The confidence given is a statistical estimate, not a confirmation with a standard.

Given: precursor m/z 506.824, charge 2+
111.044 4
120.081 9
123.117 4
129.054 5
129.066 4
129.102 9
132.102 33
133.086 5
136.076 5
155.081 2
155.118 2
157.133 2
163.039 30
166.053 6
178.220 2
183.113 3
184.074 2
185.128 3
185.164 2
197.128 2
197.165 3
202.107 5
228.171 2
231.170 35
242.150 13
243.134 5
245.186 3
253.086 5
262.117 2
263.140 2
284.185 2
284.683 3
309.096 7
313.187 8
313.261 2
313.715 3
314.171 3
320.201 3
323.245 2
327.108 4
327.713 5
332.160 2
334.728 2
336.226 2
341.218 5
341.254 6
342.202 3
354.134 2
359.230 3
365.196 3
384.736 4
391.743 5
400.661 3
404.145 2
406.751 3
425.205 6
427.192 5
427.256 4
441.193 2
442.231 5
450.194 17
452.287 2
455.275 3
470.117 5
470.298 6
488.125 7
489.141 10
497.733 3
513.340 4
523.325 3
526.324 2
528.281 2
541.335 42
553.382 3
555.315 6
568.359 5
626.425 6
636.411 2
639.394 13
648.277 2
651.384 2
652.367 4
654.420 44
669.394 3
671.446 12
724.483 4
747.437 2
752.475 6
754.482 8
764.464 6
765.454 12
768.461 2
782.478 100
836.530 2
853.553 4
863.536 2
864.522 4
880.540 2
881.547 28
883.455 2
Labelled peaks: 132.102 is y1, 157.133 is AL-CO internal, 185.128 is AL internal, 228.171 is b2, 231.170 is y2, 242.150 is LQ internal, 243.134 is LE internal, 313.187 is ALQ internal, 313.261 is a3, 314.171 is LEA internal, 323.245 is b3-H2O, 327.713 is b6^2+, 341.218 is y3-H2O, 341.254 is b3, 342.202 is y3-NH3, 359.230 is y3, 391.743 is b7^2+, 427.256 is LEAL internal, 442.231 is EALQ internal, 452.287 is b4-H2O, 470.298 is b4, 513.340 is a5, 523.325 is b5-H2O, 526.324 is y5-NH3, 541.335 is b5, 626.425 is a6, 636.411 is b6-H2O, 654.420 is b6, 754.482 is a7, 764.464 is b7-H2O, 765.454 is b7-NH3, 782.478 is b7, 853.553 is a8, 863.536 is b8-H2O, 864.522 is b8-NH3, 881.547 is b8
Peptide candidates:
1. KVLEALQVL	high
Bonds covered: 7 of 8 | Protein match: WD repeat-containing protein 26 (WDR26, Q9H7D7) | Position in protein: 228-236 | Protein's organism: Homo sapiens

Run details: The sample was sourced from Homo sapiens. Experimental condition: extract: HLA-I bound peptides (immunoprecipitation). The spectra come from peptides that were not subjected to protease digestion. Note that the data were acquired on Orbitrap Fusion Lumos with HCD fragmentation.